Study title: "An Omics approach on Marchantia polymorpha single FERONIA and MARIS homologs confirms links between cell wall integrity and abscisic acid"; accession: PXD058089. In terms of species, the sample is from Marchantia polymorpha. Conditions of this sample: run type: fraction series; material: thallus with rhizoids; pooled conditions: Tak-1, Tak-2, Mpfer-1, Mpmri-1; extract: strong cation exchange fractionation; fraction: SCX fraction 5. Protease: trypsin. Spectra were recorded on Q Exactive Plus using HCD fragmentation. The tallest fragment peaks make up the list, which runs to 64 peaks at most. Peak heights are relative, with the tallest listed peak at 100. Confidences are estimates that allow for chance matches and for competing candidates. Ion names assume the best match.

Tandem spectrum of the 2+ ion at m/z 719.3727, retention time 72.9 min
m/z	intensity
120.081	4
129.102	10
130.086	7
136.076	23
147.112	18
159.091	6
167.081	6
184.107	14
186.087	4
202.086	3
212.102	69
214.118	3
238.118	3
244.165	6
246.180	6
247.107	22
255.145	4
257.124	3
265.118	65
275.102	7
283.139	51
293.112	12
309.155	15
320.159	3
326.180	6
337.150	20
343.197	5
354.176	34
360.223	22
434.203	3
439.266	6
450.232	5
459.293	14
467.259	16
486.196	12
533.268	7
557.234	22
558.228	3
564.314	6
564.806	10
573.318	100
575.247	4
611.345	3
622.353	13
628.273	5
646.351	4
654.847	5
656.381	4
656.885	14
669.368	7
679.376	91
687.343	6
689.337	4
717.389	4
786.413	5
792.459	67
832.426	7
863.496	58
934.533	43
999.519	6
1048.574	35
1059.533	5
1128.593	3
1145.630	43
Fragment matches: 573.318 = y11++, 679.376 = y6, 212.102 = internal PN, 792.459 = y7, 265.118 = a2, 863.496 = y8, 283.139 = internal PNA, 934.533 = y9, 1145.630 = y11, 1048.574 = y10, 354.176 = internal PNAA, 136.076 = imm. Y, 557.234 = b5-H2O, 360.223 = y3, 147.112 = y1, 467.259 = internal PNAAL, 184.107 = internal PN-CO, 459.293 = y4, 622.353 = y5, 293.112 = b2, 486.196 = b4-H2O, 564.806 = y11-NH3++, 129.102 = y1-H2O, 275.102 = b2-H2O, 130.086 = y1-NH3, 246.180 = y2, 654.847 = y12++, 343.197 = y3-NH3, 628.273 = b6-H2O, 186.087 = internal NA, 575.247 = b5, 214.118 = internal VN, 1128.593 = y11-NH3, 257.124 = internal NAA, 434.203 = internal GYVN, 320.159 = internal GYV
Top hit: EYPNAALGYVNVK
Confidence in the match: 99%
Could also be: none
Modifications: none | Elemental formula: C66H100N16O20 | Precursor mass error: +0.6 ppm | Matched intensity: 82% | Cleavages seen: 12 of 12 | Taxon: Marchantia polymorpha | Neutral mass: 1436.731 Da